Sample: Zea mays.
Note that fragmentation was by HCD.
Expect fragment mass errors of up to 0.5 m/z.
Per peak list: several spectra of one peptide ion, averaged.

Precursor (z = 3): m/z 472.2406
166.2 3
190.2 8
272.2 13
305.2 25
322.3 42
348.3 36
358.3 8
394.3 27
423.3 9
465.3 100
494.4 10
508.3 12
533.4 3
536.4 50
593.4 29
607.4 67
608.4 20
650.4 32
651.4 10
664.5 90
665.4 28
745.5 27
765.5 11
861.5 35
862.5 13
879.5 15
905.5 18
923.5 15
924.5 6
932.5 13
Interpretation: HLDVAGGTGDVAFR (prob. 99%)
Theoretical neutral mass: 1413.7001 Da
Explained intensity: 80%
Identified fragments:
y2 +FR 322.3
y5 +DVA 607.4
y6 +G 664.5
y7 +T 765.5
y9 +GG 879.5
b4 465.3
b5 +A 536.4
b6 +G 593.4
b7 +G 650.4
b10 +TGD 923.5
y2-NH3 305.2
y10-H2O 932.5
b3-H2O 348.3
b10-H2O 905.5
a5 508.3
y5 M+1 608.4
b7 M+1 651.4
y6 M+1 665.4
b10 M+1 924.5